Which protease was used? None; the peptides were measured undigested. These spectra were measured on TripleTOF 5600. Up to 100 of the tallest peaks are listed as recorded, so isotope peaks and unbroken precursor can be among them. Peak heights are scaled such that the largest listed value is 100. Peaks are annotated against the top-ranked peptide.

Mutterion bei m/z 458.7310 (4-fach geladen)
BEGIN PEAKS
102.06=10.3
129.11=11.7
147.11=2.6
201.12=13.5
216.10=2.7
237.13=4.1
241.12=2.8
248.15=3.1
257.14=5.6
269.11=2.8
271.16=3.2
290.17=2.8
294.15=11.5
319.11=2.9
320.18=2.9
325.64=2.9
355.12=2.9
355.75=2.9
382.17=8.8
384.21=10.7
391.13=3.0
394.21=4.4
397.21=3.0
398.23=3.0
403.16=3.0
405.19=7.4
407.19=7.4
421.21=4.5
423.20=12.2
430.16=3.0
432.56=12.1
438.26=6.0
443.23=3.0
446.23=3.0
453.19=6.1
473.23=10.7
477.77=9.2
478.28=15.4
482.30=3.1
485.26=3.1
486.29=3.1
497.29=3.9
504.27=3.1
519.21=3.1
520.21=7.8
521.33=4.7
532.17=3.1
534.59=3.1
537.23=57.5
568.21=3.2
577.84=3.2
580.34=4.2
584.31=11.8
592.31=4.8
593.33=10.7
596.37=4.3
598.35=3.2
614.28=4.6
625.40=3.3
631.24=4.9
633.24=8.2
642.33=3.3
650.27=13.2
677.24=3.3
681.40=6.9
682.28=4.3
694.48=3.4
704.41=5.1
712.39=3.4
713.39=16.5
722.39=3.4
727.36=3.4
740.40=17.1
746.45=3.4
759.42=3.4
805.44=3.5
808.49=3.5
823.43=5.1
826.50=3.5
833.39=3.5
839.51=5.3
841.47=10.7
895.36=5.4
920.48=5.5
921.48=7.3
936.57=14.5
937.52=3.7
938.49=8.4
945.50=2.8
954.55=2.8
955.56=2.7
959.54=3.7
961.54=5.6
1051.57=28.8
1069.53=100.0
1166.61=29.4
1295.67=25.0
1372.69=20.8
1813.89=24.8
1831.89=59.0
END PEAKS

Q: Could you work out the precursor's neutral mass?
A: Applying (m/z − 1.00728) × 4 yields 1830.895 Da.

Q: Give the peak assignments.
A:
147.11 y1 +K
294.15 y2 +M(+15.99)
423.20 y3 +E
537.23 y4 +N
269.11 y4++
382.17 y6++ +PE
593.33 b5
740.40 b6 +F
954.55 b8 +LT
477.77 b8++
1069.53 b9 +D
1166.61 b10 +P
1295.67 b11 +E
432.56 b11+++
405.19 y3-H2O
473.23 y4-CH4SO
519.21 y4-H2O
520.21 y4-NH3
438.26 b4-H2O
722.39 b6-H2O
937.52 b8-NH3
1051.57 b9-H2O
201.12 a2
1831.89 precursor
955.56 b8 13C

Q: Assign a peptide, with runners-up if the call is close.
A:
1) DLKVHFLTDPENEM(+15.99)K (90%)